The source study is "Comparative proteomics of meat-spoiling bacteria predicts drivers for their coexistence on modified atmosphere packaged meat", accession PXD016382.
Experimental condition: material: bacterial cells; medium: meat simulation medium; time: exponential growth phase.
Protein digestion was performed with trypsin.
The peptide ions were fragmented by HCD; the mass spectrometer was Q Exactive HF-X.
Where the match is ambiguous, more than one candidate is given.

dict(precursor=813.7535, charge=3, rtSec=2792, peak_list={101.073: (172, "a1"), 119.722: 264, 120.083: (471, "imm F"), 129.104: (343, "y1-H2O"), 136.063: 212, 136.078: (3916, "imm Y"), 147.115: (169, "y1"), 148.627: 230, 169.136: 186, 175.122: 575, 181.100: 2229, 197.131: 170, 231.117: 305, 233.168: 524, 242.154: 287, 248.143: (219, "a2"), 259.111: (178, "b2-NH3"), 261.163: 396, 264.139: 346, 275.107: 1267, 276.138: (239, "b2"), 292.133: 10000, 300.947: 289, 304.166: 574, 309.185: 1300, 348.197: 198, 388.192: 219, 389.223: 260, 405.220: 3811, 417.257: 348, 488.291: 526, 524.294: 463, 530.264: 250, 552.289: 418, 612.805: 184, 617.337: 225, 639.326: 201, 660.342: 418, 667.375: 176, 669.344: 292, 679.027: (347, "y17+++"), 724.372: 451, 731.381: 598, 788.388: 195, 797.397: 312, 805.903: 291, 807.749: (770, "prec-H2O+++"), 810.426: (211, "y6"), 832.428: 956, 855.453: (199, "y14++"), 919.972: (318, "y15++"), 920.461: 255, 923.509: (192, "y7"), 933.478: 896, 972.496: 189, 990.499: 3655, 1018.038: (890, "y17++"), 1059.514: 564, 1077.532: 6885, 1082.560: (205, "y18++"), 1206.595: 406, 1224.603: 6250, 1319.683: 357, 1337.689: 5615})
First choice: QFEPVEGTEKEELLYEGWKK (strong, 90%)
Mods: none; Monoisotopic mass: 2438.2006 Da; Mass error: +15.6 ppm; Intensity explained: 14%; Bond coverage: 7 of 19; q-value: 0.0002; Measured neutral mass: 2438.239 Da; Order not shown by the fragments: Q1-F2, P4-V5, G7-L13, Y15-K19